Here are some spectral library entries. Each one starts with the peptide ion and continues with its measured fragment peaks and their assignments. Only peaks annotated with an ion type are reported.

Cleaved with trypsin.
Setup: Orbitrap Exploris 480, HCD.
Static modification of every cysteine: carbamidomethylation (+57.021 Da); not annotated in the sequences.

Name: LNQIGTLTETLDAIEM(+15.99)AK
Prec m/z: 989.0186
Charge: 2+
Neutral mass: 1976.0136
m/z,интенсивность,отнесение
129.102,406,y(1)-H2O
228.135,442,b(2)
339.166,186,b(3)-NH3
356.194,1000,b(3)
365.187,205,y(3)
469.277,137,b(4)
494.227,290,y(4)
614.351,158,y(6)-CH4SO
678.350,231,y(6)
793.375,180,y(7)
1007.510,187,y(9)
1136.552,202,y(10)
1173.601,282,y(11)-CH4SO
1237.600,473,y(11)
1286.685,139,y(12)-CH4SO
1444.755,323,y(14)-CH4SO
1508.752,391,y(14)
$$$$
Estimated confidence: confident

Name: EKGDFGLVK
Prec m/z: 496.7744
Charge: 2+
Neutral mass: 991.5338
m/z,интенсивность,отнесение
120.081,32,F immonium
129.102,1000,y(1)-H2O
130.086,225,y(1)-NH3
147.113,326,y(1)
171.113,12,int GL
228.171,26,y(2)-H2O
240.135,243,b(2)-H2O
241.118,15,b(2)-NH3
246.182,185,y(2)
297.156,36,b(3)-H2O
315.166,16,b(3)
318.181,39,int FGL
320.124,33,int GDF
359.265,27,y(3)
377.145,78,int GDFG
412.182,89,b(4)-H2O
416.287,86,y(4)
417.249,19,int FGLV
423.740,53,y(8)-NH3(2+)
432.253,88,y(8)(2+)
433.207,18,int DFGL
487.769,182,precursor-H2O(2+)
559.249,23,b(5)-H2O
563.355,196,y(5)
616.272,50,b(6)-H2O
634.283,13,b(6)
678.381,43,y(6)
717.394,25,y(7)-H2O
719.373,15,a(7)
729.357,79,b(7)-H2O
735.403,533,y(7)
747.365,31,b(7)
828.422,18,b(8)-H2O
863.495,19,y(8)
$$$$
Estimated confidence: confident

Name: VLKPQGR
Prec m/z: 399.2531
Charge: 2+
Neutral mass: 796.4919
m/z,интенсивность,отнесение
112.087,135,R-NH3 immonium
157.108,83,y(1)-H2O
158.092,93,y(1)-NH3
175.119,416,y(1)
185.165,217,a(2)
229.130,73,y(4)(2+)
293.177,154,y(5)(2+)
457.252,1000,y(4)
585.347,360,y(5)
698.432,80,y(6)
$$$$
Estimated confidence: fairly confident

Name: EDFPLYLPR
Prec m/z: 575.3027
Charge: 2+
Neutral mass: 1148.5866
m/z,интенсивность,отнесение
120.081,829,F immonium
136.076,85,Y immonium
175.119,111,y(1)
183.149,242,int PL-CO
211.144,138,int PL
217.082,93,a(2)
217.134,27,int FP-CO
227.066,183,b(2)-H2O
245.077,322,b(2)
245.128,27,int FP
255.145,116,y(2)-NH3
272.172,184,y(2)
277.155,21,int LY
368.229,22,y(3)-NH3
374.207,89,int PLY
379.732,217,y(6)(2+)
385.256,195,y(3)
471.187,57,b(4)-H2O
487.292,32,int PLYL
548.319,576,y(4)
661.403,394,y(5)
741.428,20,y(6)-NH3
758.455,1000,y(6)
905.524,93,y(7)
1020.547,24,y(8)
$$$$
Estimated confidence: confident